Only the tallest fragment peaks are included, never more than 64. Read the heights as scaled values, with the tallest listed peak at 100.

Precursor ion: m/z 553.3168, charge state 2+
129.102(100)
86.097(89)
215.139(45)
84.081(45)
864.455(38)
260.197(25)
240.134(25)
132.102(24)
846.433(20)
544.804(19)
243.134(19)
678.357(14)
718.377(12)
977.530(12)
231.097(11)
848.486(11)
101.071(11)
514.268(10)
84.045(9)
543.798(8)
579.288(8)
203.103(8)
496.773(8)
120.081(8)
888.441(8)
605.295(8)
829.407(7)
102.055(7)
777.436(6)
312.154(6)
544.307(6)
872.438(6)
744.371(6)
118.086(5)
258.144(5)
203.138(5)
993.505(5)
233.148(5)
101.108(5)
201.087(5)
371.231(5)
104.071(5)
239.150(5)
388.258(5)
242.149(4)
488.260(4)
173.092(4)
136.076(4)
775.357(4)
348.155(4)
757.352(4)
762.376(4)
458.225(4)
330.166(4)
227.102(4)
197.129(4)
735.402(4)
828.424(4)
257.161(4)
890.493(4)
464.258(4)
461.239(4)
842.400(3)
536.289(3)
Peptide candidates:
  KEAEFLQKL	99%
Mods: none | Explained intensity: 49% | Bonds covered: 7 of 8 | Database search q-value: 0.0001 | Measured neutral mass: 1104.619 Da
Labelled peaks: 84.045 = imm(E-H2O), 84.081 = imm(K-NH3), 86.097 = imm(L/I), 101.071 = imm(Q), 101.108 = a1, 102.055 = imm(E), 120.081 = imm(F), 132.102 = y1, 240.134 = b2-H2O, 258.144 = b2, 260.197 = y2, 312.154 = b3-NH3, 348.155 = internal AEF, 371.231 = y3-NH3, 388.258 = y3, 458.225 = b4, 461.239 = internal AEFL, 544.307 = precursor-H2O²⁺, 544.804 = precursor-NH3²⁺, 605.295 = b5, 718.377 = b6, 828.424 = b7-H2O, 829.407 = b7-NH3, 846.433 = b7, 848.486 = y7, 977.530 = y8

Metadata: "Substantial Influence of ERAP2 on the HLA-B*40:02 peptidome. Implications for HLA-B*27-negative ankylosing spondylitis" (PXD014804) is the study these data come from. Origin (species): Homo sapiens. Conditions of this sample: strain: HMy2.C1R transfected with HLA-B*40:02; material: B lymphoblastoid cells; extract: HLA class I-bound peptides (W6/32 immunoaffinity, acid elution). Digestion protocol: none (no protease). Mass spectrometer Q Exactive, fragmentation HCD.